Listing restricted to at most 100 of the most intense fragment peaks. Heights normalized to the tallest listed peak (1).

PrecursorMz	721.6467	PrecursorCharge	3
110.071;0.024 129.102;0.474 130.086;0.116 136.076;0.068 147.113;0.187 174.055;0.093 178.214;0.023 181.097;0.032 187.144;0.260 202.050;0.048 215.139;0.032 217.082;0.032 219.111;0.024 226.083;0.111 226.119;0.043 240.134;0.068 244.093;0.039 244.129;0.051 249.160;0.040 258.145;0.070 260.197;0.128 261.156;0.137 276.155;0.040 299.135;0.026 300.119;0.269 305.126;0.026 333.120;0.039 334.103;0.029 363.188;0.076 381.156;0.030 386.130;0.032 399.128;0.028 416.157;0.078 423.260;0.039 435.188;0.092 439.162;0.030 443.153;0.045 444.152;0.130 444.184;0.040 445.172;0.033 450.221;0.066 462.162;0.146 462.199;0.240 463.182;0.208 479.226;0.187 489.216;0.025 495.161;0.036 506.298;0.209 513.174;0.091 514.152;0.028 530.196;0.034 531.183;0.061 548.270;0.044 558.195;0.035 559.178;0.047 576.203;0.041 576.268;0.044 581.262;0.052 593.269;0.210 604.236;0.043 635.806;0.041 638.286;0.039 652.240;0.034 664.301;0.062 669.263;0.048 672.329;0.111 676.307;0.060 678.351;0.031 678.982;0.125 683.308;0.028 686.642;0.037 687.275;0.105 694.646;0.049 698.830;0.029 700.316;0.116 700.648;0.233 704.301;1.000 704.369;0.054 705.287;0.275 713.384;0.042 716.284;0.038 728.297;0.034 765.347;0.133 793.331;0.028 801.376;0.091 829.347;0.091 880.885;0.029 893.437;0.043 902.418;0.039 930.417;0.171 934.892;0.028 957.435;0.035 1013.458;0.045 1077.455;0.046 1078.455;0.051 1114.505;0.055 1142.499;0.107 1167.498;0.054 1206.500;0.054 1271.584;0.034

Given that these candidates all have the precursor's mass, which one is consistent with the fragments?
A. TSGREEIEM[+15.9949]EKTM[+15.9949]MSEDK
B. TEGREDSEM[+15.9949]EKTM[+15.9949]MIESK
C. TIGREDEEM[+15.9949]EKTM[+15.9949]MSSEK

Answer: C
Totals of matched b and y ions: 5 for A, 3 for B and 15 for C.

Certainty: 90%
Close rivals: TIGREDEEM[+15.9949]EKTMM[+15.9949]SSEK 5%
Peak labels, assuming the first:
- y1-H2O, 129.102
- y1-NH3, 130.086
- y1, 147.113
- a2, 187.144
- b2, 215.139
- y2-H2O, 258.145
- y2, 276.155
- y3, 363.188
- y4, 450.221
- y8^2, 479.226
- y5, 581.262
- y6-CH4SO, 664.301
- b6, 672.329
- precursor-CH4SO^3, 700.316
- precursor-CH4SO^3 13C, 700.648
- y6, 728.297
- y7-CH4SO, 765.347
- b7, 801.376
- y7, 829.347
- y8-CH4SO, 893.437
- a8, 902.418
- b8, 930.417
- y8, 957.435
- b9-CH4SO, 1013.458
- b9, 1077.455
- b9 13C, 1078.455
- b10-CH4SO, 1142.499
- b10, 1206.500